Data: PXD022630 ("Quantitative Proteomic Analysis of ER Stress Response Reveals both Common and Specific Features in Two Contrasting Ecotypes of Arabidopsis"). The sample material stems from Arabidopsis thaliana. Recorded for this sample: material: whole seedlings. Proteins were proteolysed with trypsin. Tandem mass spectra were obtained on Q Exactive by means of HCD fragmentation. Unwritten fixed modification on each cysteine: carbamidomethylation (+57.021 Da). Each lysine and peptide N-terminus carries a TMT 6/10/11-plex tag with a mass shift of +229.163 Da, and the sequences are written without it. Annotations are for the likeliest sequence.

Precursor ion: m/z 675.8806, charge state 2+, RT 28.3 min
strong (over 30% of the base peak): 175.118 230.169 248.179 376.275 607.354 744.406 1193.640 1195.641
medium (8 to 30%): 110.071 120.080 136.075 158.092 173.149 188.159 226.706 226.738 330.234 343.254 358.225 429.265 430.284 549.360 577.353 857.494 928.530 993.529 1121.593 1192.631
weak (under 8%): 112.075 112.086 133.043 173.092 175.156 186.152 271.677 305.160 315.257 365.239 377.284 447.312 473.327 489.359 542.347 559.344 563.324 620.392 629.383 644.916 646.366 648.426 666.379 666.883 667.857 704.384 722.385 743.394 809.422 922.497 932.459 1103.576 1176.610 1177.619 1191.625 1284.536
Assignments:
175.12,y1
607.35,y5
722.39,y6
809.42,y7
922.50,y8
993.53,y9
358.23,b1
429.27,b2
542.35,b3
629.38,b4
744.41,b5
857.49,b6
928.53,b7
158.09,y1-NH3
305.16,y2-NH3
704.38,y6-H2O
330.23,a1
666.88,precursor-H2O²⁺
112.09,imm(R-NH3)
120.08,imm(F)
230.17,whole tag
Candidates:
  QALSDLATFR (0.99)
PTMs: only the fixed ones | Calculated monoisotopic mass: 1349.7506 Da | Mass error: -2.9 ppm | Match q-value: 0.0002 | Observed mass: 1349.747 Da